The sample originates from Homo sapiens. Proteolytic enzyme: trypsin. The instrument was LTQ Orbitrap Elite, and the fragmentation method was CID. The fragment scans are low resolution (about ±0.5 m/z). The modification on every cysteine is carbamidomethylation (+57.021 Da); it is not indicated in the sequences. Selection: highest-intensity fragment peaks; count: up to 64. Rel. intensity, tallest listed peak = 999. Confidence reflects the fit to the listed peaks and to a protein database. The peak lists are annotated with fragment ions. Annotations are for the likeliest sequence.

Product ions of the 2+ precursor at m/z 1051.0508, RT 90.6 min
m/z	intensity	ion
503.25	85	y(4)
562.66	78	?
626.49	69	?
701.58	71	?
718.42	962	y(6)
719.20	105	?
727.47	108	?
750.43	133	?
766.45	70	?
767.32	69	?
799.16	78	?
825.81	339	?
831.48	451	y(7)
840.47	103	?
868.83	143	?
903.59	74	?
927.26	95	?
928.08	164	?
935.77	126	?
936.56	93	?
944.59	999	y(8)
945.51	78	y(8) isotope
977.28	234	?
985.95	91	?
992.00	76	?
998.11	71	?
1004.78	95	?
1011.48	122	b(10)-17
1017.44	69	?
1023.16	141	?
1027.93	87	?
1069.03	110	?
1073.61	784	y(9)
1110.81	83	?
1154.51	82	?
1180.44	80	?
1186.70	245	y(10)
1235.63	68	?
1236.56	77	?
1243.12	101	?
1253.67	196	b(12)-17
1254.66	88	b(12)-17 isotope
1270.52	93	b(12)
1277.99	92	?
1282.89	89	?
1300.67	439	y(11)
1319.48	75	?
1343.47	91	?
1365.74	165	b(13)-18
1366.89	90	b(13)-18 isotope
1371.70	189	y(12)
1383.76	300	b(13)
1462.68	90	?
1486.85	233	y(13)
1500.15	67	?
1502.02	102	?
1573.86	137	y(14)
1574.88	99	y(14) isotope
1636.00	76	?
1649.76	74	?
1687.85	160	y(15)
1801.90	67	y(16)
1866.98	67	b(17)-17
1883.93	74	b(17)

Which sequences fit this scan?
VLSNNSDANLELINTWVAK
Confidence in the match: very strong, 99%

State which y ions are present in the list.
y4, y6, y7, y8, y9, y10, y11, y12, y13, y14, y15 and y16.

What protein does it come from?
Plasma protease C1 inhibitor (SERPING1, P05155), residues 250 to 268.

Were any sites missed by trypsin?
Zero missed sites.

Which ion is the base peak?
At m/z 944.59: y(8), corresponding to the last 8 residues (LINTWVAK), charge 1+.